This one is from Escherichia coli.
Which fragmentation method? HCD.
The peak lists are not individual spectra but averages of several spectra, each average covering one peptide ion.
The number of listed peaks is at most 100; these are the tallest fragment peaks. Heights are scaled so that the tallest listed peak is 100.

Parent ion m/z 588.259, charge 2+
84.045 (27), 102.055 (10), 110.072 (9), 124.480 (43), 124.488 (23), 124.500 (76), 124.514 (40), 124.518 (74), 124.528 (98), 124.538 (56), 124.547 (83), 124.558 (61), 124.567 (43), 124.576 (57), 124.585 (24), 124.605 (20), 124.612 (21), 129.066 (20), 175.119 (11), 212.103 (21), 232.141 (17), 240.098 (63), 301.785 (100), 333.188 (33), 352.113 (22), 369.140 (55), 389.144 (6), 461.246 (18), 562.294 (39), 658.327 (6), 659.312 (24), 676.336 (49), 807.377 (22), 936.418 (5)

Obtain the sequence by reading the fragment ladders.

Given a precursor m/z of 588.259 and a charge of 2+, the neutral mass equals 1174.503 Da.

y ladder, starting at 19.018 for water plus a proton, read from the C-terminus:
y1 175.119: +156.101 = R
y2 232.141: +57.022 = G
y3 333.188: +101.047 = T
y4 461.246: +128.058 = Q
y5 562.294: +101.048 = T
y6 676.336: +114.042 = N
y7 807.377: +131.041 = M
y8 936.418: +129.041 = E
Difference between MH+ and the last y ion: 239.09 = unidentified residues

From a start of one proton (1.007), the b ions read from the N-terminal end:
b? 240.098: +239.091 = unidentified residues
b? 369.140: +129.042 = E

Partial sequence: {239.091}EMNTQTGR.

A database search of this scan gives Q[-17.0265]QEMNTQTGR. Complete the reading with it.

Q[-17.0265]Q accounts for the 239.091 gap (calc. 239.091).
Peptide mass: 1174.504 Da (calculated).

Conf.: firm
Fragment annotation:
  175.12 y1
  232.14 y2
  333.19 y3
  461.25 y4
  562.29 y5
  676.34 y6
  807.38 y7
  936.42 y8
  240.10 b2
  369.14 b3
  658.33 y6-H2O
  659.31 y6-NH3
  352.11 b3-NH3
  84.05 a1
  212.10 a2
  389.14 internal QEM
  102.06 imm E